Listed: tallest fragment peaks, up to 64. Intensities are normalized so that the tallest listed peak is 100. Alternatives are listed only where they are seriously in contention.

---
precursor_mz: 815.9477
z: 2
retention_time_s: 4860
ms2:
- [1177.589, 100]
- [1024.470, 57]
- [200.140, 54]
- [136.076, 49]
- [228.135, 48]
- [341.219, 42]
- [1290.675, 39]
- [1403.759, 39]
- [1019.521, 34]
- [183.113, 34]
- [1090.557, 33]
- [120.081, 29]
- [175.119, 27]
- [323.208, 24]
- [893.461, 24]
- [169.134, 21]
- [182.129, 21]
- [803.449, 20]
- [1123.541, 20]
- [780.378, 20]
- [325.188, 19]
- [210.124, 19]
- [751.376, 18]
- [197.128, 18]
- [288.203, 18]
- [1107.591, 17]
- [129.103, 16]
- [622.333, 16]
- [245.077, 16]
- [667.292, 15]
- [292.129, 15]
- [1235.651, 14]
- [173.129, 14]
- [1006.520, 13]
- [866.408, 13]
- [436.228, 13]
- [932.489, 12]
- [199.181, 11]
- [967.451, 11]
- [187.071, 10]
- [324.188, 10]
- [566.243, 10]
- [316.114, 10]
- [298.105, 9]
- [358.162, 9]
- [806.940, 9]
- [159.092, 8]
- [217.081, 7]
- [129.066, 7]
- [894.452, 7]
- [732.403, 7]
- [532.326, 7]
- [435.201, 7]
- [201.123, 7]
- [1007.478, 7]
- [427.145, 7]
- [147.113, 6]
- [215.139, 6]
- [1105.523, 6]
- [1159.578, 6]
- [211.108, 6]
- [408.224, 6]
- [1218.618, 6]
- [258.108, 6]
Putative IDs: {"QVLISASEAAEMILR": 0.99}
PTMs: none
Precursor error: +3.0 ppm
Intensity explained: 51%
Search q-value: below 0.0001
Source protein: CCT-beta (DPMN_052626, A0A9D4CLM0)
Location: 427-441
Measured neutral mass: 1629.881 Da
Order not shown by the fragments: Q1-V2, A10-E11, M12-I13
Marked peaks: 175.119 [y(1)], 288.203 [y(2)], 532.326 [y(4)], 732.403 [y(6)], 803.449 [y(7)], 932.489 [y(8)], 1019.521 [y(9)], 1090.557 [y(10)], 1177.589 [y(11)], 1290.675 [y(12)], 1403.759 [y(13)], 228.135 [b(2)], 341.219 [b(3)], 1159.578 [y(11)-H2O], 210.124 [b(2)-H2O], 211.108 [b(2)-NH3], 323.208 [b(3)-H2O], 324.188 [b(3)-NH3], 200.140 [a(2)], 806.940 [parent-H2O^2], 173.129 [internal IS-CO], 183.113 [internal IS-H2O], 201.123 [internal IS], 217.081 [internal SE]
Probable second peptide in the scan: EADELFAAGEYQVGTDESVFNR, charge 3, m/z 816.37; its peaks: 316.114 [b(3)], 436.228 [y(3)], 622.333 [y(5)], 751.376 [y(6)], 866.408 [y(7)], 967.451 [y(8)], 1024.470 [y(9)], 1123.541 [y(10)]

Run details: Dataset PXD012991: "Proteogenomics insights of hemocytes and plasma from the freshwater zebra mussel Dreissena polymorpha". Origin (species): Dreissena polymorpha. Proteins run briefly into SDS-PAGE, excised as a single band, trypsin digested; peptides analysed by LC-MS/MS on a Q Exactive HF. Proteolytic enzyme: trypsin.